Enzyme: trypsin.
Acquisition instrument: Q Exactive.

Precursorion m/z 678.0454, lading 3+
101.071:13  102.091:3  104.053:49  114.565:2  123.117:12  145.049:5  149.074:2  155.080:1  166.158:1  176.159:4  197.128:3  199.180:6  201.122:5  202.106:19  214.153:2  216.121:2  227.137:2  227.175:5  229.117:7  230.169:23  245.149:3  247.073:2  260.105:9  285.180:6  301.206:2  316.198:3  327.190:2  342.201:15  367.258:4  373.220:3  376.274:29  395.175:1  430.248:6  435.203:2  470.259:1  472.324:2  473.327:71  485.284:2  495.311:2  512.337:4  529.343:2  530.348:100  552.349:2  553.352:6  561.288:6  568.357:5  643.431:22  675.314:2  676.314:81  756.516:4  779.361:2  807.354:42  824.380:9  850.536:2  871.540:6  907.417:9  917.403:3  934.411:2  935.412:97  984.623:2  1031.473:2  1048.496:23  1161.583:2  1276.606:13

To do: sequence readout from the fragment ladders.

The 3+ precursor ion, m/z 678.0454, has neutral mass 2031.114 Da.

Reading from the C-terminal end, the y series starts at water plus a proton (19.018):
y1 376.274: +357.256 = K(+229.16)
y2 473.327: +97.053 = P
y3 530.348: +57.021 = G
y4 643.431: +113.083 = L/I
y5 756.516: +113.085 = L/I
y6 871.540: +115.024 = D
y7 984.623: +113.083 = L/I
From the final y ion to the whole peptide (MH+): 1047.50 = a gap (residues unknown)

b ladder as read from the N-terminus, with a proton (1.007) as the base:
b1 301.206: +300.199 = A with the terminal +229.16
b2 430.248: +129.042 = E
b3 561.288: +131.040 = M
b4 676.314: +115.026 = D
b5 807.354: +131.040 = M
b6 935.412: +128.058 = Q
b7 1048.496: +113.084 = L/I
b8 1161.583: +113.087 = L/I
b9 1276.606: +115.023 = D

The matched sequence, [TMT6plex]-AEMDMQILDLLGPK[TMT6plex], has a theoretical mass of 2031.115 Da. The steps do not tell L from I, so the letters chosen there are not shown by the ladders.

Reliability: 0.99
Ions assigned:
ion	m/z
Q immonium	101.071
M immonium	104.053
internal-GP	155.080
internal-IL-CO	199.180
internal-LD-CO	201.122
internal-IL	227.175
internal-LD	229.117
intact tag	230.169
internal-MD	247.073
internal-MQ	260.105
b_1	301.206
internal-ILD	342.201
y_1	376.274
b_2	430.248
internal-QILD	470.259
y_2	473.327
y_3-H2O	512.337
y_3	530.348
b_3	561.288
y_4	643.431
b_4	676.314
y_5	756.516
a_5	779.361
b_5	807.354
y_6	871.540
a_6	907.417
b_6-H2O	917.403
b_6	935.412
y_7	984.623
b_7-NH3	1031.473
b_7	1048.496
b_8	1161.583
b_9	1276.606